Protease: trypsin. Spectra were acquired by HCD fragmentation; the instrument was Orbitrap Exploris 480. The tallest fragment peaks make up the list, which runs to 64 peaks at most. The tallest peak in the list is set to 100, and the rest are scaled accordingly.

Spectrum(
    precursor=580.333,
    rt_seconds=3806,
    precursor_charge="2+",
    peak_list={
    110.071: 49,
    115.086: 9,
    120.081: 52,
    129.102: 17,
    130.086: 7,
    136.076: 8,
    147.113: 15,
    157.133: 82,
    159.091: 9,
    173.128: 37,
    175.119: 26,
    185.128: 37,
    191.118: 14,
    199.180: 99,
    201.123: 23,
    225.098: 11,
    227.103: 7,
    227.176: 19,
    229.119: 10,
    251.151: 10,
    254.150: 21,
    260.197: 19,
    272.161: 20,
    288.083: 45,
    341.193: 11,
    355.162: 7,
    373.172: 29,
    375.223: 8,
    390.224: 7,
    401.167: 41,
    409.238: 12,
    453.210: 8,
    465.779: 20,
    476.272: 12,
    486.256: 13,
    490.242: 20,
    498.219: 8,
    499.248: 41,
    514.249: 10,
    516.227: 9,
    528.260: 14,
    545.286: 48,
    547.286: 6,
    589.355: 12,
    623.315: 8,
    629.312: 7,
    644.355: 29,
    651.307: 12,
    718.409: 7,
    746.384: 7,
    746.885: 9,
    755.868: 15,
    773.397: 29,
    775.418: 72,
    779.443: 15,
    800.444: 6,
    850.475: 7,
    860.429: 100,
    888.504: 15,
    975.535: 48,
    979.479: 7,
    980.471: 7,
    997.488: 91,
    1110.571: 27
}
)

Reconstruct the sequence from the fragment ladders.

For precursor m/z 580.333 and charge 2+: neutral mass 1158.651 Da.

Start at 19.018 (water plus a proton) and follow the y series from the C-terminus:
y1 147.113: +128.095 = K
y2 260.197: +113.084 = L/I
y3 375.223: +115.026 = D
y4 476.272: +101.049 = T
y5 589.355: +113.083 = L/I
y(n) 775.418: +186.063 = a gap that may be W, or A + D, or E + G (this step gives no order)
y(n) 888.504: +113.086 = L/I
y(n) 975.535: +87.031 = S
Beyond the last y ion, up to the whole peptide (MH+): 184.12 = a gap that may be A + L/I (this step gives no order)

b series read N-terminus first; origin at a proton (1.007):
b2 185.128: +184.121 = a gap that may be A + L/I (this step gives no order)
b3 272.161: +87.033 = S

Putting the steps together: {184.121}SL{186.063}LTDLK. This is not a full sequence. Read L as L or I.

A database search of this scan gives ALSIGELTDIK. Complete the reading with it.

AL weighs 184.121, for the gap of 184.121.
GE weighs 186.064, for the gap of 186.063.
Peptide mass: 1158.650 Da (calculated).

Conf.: confident
Interpreted peaks: 157.13 a2 | 775.42 y7 | 975.54 y9 | 185.13 b2 | 254.15 b3-H2O | 272.16 b3 | 260.20 y2 | 129.10 y1-H2O | 888.50 y8 | 147.11 y1 | 476.27 y4 | 589.36 y5 | 375.22 y3 | 130.09 y1-NH3